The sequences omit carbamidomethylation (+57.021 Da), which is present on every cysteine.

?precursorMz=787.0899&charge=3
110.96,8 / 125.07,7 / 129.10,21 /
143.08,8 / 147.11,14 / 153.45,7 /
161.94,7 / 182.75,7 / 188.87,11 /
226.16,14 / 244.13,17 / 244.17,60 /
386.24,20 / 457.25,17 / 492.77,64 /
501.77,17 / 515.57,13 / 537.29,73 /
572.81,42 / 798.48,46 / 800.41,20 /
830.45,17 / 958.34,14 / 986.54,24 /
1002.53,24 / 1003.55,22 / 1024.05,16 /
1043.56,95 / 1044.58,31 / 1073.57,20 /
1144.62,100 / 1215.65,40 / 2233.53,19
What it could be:
1) LAARPYSATAAAATGGMANVKAAPK (confidence 90%)
Molecular formula: C102H171N31O31S
Calculated monoisotopic mass: 2358.2478 Da
Precursor error: +0.0 ppm
Backbone bonds with an ion: 11 of 24
Species: Homo sapiens
Neutral mass: 2358.248 Da
Residues the ladder does not order: L1-A8, T9-A10, G16-M17, A18-K21
Assignments: 129.10 -> y1-H2O, 143.08 -> int AA, 147.11 -> y1, 226.16 -> y2-H2O, 244.13 -> int ATA, 244.17 -> y2, 386.24 -> y4, 457.25 -> b9-H2O++, 492.77 -> b10-H2O++, 501.77 -> b10++, 537.29 -> b11++, 572.81 -> b12++, 798.48 -> y8, 830.45 -> b8, 986.54 -> y10, 1002.53 -> b10, 1043.56 -> y11, 1073.57 -> b11, 1144.62 -> b12, 1215.65 -> b13

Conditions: Sampled organism(s): Homo sapiens. Proteins were subjected to digestion with trypsin. Fragmentation by HCD.